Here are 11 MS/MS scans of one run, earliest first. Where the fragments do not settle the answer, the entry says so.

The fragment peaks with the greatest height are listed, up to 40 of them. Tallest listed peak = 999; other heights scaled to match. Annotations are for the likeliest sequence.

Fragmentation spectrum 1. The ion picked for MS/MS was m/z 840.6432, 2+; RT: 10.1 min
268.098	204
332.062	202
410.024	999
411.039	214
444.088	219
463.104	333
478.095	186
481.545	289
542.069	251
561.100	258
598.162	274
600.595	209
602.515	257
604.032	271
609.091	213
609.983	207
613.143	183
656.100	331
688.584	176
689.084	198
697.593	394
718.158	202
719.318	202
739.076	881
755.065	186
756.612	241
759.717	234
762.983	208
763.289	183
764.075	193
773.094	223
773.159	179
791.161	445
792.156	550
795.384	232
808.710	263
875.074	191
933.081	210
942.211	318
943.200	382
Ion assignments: no assignments
Candidates, best first: unassigned

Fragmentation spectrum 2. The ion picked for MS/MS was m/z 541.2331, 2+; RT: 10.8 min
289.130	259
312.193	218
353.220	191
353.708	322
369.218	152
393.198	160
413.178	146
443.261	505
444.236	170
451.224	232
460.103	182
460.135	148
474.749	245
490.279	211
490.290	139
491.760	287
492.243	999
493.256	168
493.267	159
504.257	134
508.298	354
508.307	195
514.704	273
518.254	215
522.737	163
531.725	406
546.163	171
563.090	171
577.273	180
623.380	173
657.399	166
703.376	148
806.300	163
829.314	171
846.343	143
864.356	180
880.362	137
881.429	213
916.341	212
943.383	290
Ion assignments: no assignments
Candidates, best first: no confident match

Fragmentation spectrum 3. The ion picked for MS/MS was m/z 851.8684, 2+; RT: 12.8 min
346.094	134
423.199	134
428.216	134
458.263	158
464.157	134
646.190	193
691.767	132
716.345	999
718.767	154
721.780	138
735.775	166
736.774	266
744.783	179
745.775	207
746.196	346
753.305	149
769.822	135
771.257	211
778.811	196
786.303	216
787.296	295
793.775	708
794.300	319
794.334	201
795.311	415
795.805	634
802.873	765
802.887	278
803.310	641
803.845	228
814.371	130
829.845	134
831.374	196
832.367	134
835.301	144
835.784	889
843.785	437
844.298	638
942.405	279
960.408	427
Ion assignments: no assignments
Candidates, best first: no peptide assigned

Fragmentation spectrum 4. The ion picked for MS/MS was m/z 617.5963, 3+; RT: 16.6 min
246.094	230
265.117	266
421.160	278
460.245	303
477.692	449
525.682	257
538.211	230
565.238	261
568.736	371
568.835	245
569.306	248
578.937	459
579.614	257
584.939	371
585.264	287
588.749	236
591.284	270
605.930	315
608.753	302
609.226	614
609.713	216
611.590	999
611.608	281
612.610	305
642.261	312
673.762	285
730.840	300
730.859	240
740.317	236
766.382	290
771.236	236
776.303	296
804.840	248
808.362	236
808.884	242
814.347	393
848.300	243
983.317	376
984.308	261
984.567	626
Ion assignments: no assignments
Candidates, best first: unidentified

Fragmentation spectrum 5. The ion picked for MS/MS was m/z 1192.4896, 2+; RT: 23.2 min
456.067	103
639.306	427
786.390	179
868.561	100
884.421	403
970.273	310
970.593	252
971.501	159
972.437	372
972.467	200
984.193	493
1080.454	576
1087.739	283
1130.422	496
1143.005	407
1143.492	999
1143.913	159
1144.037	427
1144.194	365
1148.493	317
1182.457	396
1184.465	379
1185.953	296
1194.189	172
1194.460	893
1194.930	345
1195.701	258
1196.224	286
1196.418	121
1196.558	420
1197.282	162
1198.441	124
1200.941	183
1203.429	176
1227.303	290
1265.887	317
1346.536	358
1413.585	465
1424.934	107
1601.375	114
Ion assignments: no assignments
Candidates, best first: unassigned

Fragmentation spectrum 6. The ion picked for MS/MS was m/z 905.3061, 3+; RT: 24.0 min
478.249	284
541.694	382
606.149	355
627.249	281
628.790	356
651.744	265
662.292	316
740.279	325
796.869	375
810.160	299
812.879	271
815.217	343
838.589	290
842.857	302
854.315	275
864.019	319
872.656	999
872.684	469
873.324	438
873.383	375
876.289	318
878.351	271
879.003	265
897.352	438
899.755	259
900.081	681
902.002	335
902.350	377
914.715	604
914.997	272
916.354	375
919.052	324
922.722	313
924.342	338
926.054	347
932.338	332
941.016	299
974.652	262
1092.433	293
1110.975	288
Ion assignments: no assignments
Candidates, best first: not identified

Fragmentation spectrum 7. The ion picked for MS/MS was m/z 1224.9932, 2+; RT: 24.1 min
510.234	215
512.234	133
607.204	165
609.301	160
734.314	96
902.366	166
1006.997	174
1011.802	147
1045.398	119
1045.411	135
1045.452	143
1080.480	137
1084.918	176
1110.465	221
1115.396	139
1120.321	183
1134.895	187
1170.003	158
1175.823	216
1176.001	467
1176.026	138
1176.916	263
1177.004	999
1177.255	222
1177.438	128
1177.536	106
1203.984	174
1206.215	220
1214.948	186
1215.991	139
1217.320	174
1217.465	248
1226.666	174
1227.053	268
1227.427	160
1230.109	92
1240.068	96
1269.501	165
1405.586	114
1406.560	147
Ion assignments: no assignments
Candidates, best first: none found

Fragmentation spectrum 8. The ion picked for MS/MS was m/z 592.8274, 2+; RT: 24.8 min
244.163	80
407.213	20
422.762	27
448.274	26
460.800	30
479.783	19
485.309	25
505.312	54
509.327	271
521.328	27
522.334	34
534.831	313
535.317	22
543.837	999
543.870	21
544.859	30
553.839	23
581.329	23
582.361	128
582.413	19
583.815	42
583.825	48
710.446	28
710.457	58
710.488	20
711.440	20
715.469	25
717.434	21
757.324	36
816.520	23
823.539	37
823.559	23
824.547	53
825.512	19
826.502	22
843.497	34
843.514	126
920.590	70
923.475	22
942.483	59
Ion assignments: no assignments
Candidates, best first: no peptide assigned

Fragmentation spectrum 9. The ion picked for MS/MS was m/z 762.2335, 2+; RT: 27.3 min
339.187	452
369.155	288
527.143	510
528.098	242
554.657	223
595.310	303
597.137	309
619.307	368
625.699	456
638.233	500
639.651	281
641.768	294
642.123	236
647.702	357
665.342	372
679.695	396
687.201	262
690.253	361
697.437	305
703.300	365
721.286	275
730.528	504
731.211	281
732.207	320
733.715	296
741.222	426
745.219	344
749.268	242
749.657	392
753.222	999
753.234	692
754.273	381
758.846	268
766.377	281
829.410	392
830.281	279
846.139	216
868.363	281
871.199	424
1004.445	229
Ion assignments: no assignments
Candidates, best first: unassigned

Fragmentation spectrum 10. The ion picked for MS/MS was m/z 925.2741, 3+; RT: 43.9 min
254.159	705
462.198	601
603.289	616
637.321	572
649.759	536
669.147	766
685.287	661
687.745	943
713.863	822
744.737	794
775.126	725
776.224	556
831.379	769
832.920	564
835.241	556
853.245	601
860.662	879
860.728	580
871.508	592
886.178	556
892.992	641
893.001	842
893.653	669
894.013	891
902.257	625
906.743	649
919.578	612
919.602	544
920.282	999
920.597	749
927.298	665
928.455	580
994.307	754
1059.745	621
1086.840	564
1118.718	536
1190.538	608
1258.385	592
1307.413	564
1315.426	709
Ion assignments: no assignments
Candidates, best first: unidentified

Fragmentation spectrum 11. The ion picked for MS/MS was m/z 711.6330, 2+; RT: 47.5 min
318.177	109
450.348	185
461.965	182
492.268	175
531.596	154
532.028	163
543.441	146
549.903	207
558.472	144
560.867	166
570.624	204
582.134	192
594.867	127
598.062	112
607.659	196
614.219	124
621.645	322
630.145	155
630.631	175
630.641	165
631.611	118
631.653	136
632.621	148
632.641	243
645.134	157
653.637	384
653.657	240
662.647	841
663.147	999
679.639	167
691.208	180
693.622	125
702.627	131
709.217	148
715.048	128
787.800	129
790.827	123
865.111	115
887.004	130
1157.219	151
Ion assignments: no assignments
Candidates, best first: not identified

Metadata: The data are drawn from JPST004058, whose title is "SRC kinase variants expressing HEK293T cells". The sample under study is from Homo sapiens. The digesting enzyme was trypsin.